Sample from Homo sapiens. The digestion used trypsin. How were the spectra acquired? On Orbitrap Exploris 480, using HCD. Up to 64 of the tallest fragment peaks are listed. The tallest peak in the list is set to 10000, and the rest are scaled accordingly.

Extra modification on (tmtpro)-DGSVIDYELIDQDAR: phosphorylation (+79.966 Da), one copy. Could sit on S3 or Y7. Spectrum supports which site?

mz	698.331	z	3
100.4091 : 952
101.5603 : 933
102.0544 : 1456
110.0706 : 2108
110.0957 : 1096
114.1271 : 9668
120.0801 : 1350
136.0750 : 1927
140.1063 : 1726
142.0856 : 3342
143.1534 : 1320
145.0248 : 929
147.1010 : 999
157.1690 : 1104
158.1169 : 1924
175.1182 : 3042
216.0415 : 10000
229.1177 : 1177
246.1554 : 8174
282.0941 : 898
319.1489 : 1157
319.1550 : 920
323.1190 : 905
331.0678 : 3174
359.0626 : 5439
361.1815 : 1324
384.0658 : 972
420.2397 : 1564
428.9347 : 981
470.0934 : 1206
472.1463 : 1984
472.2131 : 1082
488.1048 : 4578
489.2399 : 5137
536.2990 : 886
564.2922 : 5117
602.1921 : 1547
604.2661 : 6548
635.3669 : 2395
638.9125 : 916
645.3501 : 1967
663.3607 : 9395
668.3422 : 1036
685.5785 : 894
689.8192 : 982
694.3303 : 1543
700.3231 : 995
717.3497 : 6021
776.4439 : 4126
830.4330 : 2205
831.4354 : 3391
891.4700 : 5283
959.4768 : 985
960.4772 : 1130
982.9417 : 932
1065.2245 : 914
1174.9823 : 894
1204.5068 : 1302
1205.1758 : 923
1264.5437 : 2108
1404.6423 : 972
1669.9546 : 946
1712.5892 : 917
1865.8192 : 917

Take b3 at 564.2922, b4 at 663.3607 and b6 at 891.4700: this evidence fits Y7 and not S3. Y7 carries the modification: (tmtpro)-DGSVIDY(ph)ELIDQDAR.

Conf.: high
Explained peaks:
y1	175.1182
y2	246.1554
y3	361.1815
y4	489.2399
y5	604.2661
y6	717.3497
y7	830.4330
y8	959.4768
b1	420.2397
b3	564.2922
b4	663.3607
b5	776.4439
b6	891.4700
y4-NH3	472.2131
y6-NH3	700.3231
b4-H2O	645.3501
a3	536.2990
a4	635.3669
internal ID	229.1177
internal DY(ph)-CO	331.0678
internal DY(ph)	359.0626
internal DY(ph)E-H2O	470.0934
internal IDY(ph)	472.1463
internal DY(ph)E	488.1048
imm. E	102.0544
imm. Y	136.0750
imm. Y(ph)	216.0415
y8 iso1	960.4772